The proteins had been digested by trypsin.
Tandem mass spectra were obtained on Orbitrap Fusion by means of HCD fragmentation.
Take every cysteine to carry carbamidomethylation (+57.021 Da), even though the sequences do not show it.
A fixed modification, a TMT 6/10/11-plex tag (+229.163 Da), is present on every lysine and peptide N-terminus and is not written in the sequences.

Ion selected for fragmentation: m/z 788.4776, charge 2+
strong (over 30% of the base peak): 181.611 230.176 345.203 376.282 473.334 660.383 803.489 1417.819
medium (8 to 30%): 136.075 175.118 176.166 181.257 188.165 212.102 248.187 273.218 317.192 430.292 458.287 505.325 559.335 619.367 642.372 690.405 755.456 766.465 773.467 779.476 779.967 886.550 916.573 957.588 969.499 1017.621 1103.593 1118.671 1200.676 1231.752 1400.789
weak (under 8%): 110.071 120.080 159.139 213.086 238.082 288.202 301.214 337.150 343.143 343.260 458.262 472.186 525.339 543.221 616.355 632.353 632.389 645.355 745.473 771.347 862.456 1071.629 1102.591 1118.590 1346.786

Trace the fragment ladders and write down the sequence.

Precursor neutral mass is 1574.941 Da (m/z 788.4776, charge state 2+).

y ladder (C-terminus first), start = water + proton (19.018):
y1 376.282: +357.264 = K(+229.16)
y2 505.325: +129.043 = E
y3 619.367: +114.042 = N
y4 690.405: +71.038 = A
y5 803.489: +113.084 = L/I
y6 916.573: +113.084 = L/I
y7 1017.621: +101.048 = T
y8 1118.671: +101.050 = T
y9 1231.752: +113.081 = L/I
Spacing between the final y ion and MH+: 344.20 = D with the terminal +229.16

The b-ion series, read from the N-terminus, with a start of 1.007 (one proton):
b1 345.203: +344.196 = D with the terminal +229.16
b2 458.287: +113.084 = L/I
b3 559.335: +101.048 = T
b4 660.383: +101.048 = T
b5 773.467: +113.084 = L/I
b6 886.550: +113.083 = L/I
b7 957.588: +71.038 = A
b8 1071.629: +114.041 = N
b9 1200.676: +129.047 = E
Gap from the last b ion to MH+ - H2O: 357.26 = K(+229.16)

The matching peptide is DITTILANEK; 1574.929 Da is its calculated mass. The masses do not tell L from I, so that choice is not read from the ladders.

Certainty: high
Annotated peaks:
345.203 → b1
376.282 → y1
430.292 → a2
458.287 → b2
505.325 → y2
559.335 → b3
619.367 → y3
632.389 → a4
642.372 → b4-H2O
660.383 → b4
690.405 → y4
745.473 → a5
755.456 → b5-H2O
773.467 → b5
779.476 → parent-H2O(2+)
779.967 → parent-NH3(2+)
803.489 → y5
886.550 → b6
916.573 → y6
957.588 → b7
1017.621 → y7
1071.629 → b8
1118.671 → y8
1200.676 → b9
1231.752 → y9